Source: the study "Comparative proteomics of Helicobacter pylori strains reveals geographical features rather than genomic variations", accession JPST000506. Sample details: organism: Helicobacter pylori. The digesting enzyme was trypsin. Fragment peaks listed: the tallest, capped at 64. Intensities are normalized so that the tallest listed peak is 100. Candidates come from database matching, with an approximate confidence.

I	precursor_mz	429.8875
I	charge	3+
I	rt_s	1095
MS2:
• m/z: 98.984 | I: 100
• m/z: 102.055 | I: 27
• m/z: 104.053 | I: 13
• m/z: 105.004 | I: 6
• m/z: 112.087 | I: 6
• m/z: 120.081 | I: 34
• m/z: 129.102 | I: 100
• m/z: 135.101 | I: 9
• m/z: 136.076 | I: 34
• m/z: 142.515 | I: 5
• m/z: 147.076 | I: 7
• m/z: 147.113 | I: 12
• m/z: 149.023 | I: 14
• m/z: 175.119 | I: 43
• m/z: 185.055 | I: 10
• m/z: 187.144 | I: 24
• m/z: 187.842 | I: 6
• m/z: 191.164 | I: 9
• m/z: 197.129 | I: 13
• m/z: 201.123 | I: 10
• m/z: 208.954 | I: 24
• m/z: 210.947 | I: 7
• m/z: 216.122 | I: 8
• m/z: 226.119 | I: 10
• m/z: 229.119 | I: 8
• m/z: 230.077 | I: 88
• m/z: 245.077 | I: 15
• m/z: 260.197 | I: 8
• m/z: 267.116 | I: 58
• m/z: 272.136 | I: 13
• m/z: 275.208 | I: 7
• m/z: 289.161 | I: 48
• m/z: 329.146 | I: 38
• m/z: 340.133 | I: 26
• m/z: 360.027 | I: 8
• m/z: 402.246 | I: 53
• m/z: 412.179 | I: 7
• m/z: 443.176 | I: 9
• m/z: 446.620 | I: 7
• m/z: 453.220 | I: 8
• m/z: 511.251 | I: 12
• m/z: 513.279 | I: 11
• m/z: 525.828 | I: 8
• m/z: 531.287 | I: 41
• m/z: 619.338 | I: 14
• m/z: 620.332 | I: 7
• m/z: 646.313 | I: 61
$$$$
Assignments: 102.055 (imm. E), 112.087 (imm. R-NH3), 175.119 (y1), 230.077 (b2), 272.136 (y2-NH3), 289.161 (y2), 329.146 (b3), 402.246 (y3), 511.251 (b5-H2O), 513.279 (y4-H2O), 531.287 (y4), 646.313 (y5)
Possible sequences:
1. DNVVTIDEINR | 90%
Modifications: none
Formula: C53H90N16O21
Calculated mass: 1286.6466 Da
Precursor error: -4.6 ppm
Share of listed intensity explained: 41%
Bond coverage: 7 of 10
Protein match: Cell division protein FtsA (ftsA, O25629)
Residues: 120-130
Taxon: Helicobacter pylori
Order not fixed by the main ion series: D1-N2, V4-I6